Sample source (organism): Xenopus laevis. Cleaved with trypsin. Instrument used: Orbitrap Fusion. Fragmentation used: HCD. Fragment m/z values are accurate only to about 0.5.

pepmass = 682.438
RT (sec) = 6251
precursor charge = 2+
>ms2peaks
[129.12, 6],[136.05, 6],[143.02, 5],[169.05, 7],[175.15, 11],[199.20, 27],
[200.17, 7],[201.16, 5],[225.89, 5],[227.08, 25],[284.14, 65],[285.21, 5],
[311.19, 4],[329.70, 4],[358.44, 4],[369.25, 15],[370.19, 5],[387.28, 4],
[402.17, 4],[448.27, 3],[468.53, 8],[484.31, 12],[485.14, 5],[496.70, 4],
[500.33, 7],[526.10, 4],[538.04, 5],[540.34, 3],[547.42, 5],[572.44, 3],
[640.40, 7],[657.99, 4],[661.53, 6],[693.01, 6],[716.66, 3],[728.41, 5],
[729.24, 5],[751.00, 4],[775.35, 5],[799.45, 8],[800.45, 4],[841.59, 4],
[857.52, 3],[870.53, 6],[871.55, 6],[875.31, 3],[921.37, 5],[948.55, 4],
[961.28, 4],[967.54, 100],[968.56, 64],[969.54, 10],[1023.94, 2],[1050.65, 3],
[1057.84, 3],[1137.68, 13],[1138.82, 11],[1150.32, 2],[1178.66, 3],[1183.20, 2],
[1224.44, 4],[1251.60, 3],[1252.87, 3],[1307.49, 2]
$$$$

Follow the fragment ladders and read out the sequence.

From precursor m/z 682.438 and charge 2+, the neutral mass comes to 1362.861 Da.

From a start of water plus a proton (19.018), the y ions read from the C-terminal end:
y1 175.15: +156.13 = R
y3 387.28: +212.13 = a gap consistent with D + P, or L/I + V
y4 500.33: +113.05 = L/I
y6 728.41: +228.08 = a gap consistent with D + L/I, or E + V, or M + P, or N + N
y7 799.45: +71.04 = A
y8 870.53: +71.08 = A
y9 967.54: +97.01 = P
y11 1137.68: +170.14 = a gap consistent with A + V, or G + L/I
Subtracting the last y ion from MH+: 226.19 = a gap consistent with E + P, or L/I + L/I

b-ion ladder, read starting at the N-terminus, from a single proton (1.007):
b2 227.08: +226.07 = a gap consistent with E + P, or L/I + L/I
b3 284.14: +57.06 = G

Between the cleavages of b 284.14 and y 967.54, by the precursor mass: 113.20 = L/I

Partial sequence: {226.07}GLPAA{228.08}L{212.13}R. L stands for leucine or isoleucine, which have the same mass.

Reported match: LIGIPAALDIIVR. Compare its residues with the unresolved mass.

LI weighs 226.168, for the gap of 226.07.
LD weighs 228.111, for the gap of 228.08.
IV weighs 212.152, for the gap of 212.13.
Peptide mass: 1362.860 Da (calculated).

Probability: 99%
Fragment ions: 175.15 y1+, 199.20 a2+, 227.08 b2+, 284.14 b3+, 369.25 a4+ or y3-H2O+, 387.28 y3+, 484.31 y9++, 500.33 y4+, 547.42 b6-H2O+, 728.41 y6+, 799.45 y7+, 800.45 y7+ isotope, 870.53 y8+, 967.54 y9+, 968.56 y9+ isotope, 1137.68 y11+, 1138.82 y11+ isotope